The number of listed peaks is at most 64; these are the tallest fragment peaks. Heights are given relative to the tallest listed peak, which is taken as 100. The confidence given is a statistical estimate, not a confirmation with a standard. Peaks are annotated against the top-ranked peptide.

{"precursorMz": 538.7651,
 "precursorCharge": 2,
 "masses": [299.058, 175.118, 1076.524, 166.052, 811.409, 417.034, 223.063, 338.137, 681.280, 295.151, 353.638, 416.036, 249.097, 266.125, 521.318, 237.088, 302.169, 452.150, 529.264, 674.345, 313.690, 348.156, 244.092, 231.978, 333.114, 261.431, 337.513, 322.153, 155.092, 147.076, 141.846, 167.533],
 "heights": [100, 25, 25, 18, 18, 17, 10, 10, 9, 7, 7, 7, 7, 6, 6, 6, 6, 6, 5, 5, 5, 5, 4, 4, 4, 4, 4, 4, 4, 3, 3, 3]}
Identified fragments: [(175.118, "y1"), (1076.524, "precursor"), (811.409, "y6"), (249.097, "b2-17"), (266.125, "b2"), (674.345, "y5")]
Peptide candidates:
1. HQHELEQR (prob. 60%)

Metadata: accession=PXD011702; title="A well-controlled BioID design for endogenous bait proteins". Sampled organism(s): Homo sapiens. Recorded for this sample: strain: HCT116; material: cells; treatment: doxorubicin and biotin; dose: doxorubicin 1 µM; biotin 50 µM; time: 24 h; medium: McCoy's 5A with dialyzed FBS; extract: streptavidin enrichment of biotinylated proteins. Peptides were generated by digestion with trypsin. MS used: Q Exactive. Peaks come from MaxQuant's processed lists, in which most multiply charged fragments are given as 1+.